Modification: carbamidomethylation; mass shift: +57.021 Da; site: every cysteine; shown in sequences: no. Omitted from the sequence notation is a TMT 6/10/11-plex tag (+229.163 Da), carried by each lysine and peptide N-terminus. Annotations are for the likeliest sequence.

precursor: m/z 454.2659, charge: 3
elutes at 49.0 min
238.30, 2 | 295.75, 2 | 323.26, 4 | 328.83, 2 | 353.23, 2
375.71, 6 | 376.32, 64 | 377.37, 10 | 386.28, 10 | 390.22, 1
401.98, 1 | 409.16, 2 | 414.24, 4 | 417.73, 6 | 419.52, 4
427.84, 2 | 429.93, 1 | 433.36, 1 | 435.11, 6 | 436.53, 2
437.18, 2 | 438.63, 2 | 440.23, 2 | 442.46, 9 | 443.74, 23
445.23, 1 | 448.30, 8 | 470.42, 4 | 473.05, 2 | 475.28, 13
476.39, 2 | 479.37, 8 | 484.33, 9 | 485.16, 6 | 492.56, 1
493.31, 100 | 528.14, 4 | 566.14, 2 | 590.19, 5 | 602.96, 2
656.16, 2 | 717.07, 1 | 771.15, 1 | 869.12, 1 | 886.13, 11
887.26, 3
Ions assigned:
m/z 376.32: y1
m/z 377.37: y1 isotope
m/z 386.28: b6^2+ or a2
m/z 414.24: b2
m/z 443.74: b7^2+
m/z 448.30: precursor-H2O^3+
m/z 475.28: y2
m/z 476.39: y2 isotope
m/z 484.33: b8-H2O^2+
m/z 493.31: b8^2+
m/z 590.19: y3
m/z 656.16: b5
m/z 886.13: b7
m/z 887.26: b7 isotope
Plausible peptides: {"AIAGNDDVK": "99%"}
Matched intensity: 74% | Backbone bonds with an ion: 5 of 8 | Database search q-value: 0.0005 | Observed mass: 1359.776 Da

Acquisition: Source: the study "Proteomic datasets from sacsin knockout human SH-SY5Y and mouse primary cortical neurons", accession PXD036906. The sample is from Mus musculus. Digestion of the proteins employed trypsin. Peptides were fragmented with CID. Fragment tolerance: 0.5 m/z.